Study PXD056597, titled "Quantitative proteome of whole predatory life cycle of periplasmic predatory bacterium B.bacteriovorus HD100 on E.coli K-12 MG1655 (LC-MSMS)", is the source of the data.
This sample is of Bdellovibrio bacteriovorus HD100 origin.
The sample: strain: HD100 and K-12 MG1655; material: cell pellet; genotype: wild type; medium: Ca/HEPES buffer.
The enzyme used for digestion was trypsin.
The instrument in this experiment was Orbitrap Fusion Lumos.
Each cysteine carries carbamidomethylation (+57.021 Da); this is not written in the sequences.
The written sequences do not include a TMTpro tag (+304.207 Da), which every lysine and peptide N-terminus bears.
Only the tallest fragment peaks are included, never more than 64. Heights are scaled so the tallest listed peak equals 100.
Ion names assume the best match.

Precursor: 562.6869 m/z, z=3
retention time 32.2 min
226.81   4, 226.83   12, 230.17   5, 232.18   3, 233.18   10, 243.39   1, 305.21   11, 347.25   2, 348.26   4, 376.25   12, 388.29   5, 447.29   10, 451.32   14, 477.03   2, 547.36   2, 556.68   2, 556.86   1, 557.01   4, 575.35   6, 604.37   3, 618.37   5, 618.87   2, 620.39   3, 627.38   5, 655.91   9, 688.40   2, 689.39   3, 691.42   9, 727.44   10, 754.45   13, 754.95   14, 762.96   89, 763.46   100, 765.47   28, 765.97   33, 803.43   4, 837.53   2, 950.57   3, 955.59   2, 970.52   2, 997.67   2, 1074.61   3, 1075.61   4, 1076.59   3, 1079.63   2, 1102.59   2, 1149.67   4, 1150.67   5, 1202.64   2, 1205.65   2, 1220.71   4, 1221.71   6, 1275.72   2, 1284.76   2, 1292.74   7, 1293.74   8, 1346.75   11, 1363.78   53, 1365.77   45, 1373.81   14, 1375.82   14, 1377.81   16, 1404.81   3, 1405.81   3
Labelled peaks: y1+ (451.32), b1+ (376.25), whole tag (305.21), b2+ (447.29), y6++ (655.91), b3+ (575.35), b6++ (618.37), prec-NH3+++ (557.01), a1+ (348.26), b5+ (803.43), y5++ (620.39), b4+ (689.39), y3+ (997.67), prec-H2O+++ (556.68), a3+ (547.36)
Peptide matches:
1) AAQNNKK	0.90
Elemental formula: C55[13C]21H131N15[15N]6O20 | Theoretical neutral mass: 1685.0406 Da | Mass error: -1.0 ppm | Matched intensity: 13% | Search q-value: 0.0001 | Species: Bdellovibrio bacteriovorus | Observed mass: 1685.039 Da | Order not shown by the fragments: none